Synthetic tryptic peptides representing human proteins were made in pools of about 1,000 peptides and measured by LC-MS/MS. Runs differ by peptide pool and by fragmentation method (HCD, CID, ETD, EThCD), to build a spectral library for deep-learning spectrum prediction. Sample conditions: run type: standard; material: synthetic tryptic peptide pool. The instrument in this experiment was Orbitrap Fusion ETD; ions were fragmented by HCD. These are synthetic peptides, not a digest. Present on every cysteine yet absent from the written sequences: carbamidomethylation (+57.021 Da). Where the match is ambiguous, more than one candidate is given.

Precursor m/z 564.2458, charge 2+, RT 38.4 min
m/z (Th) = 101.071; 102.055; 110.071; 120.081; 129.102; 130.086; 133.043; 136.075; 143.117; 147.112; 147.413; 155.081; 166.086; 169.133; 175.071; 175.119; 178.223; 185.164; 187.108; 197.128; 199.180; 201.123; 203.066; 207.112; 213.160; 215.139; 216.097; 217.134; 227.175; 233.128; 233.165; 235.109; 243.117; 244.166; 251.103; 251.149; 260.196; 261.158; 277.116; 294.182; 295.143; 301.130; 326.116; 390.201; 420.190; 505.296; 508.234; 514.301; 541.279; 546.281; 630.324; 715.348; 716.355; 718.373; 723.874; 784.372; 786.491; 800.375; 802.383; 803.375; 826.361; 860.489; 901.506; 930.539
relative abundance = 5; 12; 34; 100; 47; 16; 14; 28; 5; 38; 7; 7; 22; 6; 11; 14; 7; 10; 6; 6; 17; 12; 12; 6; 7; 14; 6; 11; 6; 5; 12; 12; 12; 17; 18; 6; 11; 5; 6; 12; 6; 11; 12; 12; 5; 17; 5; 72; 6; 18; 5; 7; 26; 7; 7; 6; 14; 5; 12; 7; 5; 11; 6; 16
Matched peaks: {"166.086": "y1", "326.116": "y2", "826.361": "y6", "203.066": "b2", "715.348": "b6", "802.383": "b7", "508.234": "y4-H2O", "784.372": "b7-H2O", "175.071": "a2", "110.071": "immonium H", "120.081": "immonium F", "133.043": "immonium C(cam)", "136.075": "immonium Y", "803.375": "b7 13C"}
Candidate sequences:
1) DSVYHLSCF, 0.90
Monoisotopic mass: 1126.4753 Da
Share of listed intensity explained: 31%
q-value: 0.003
Peptide ends: one end was not made by the enzyme
Stretches of unproven order: D1-S2, Y4-L6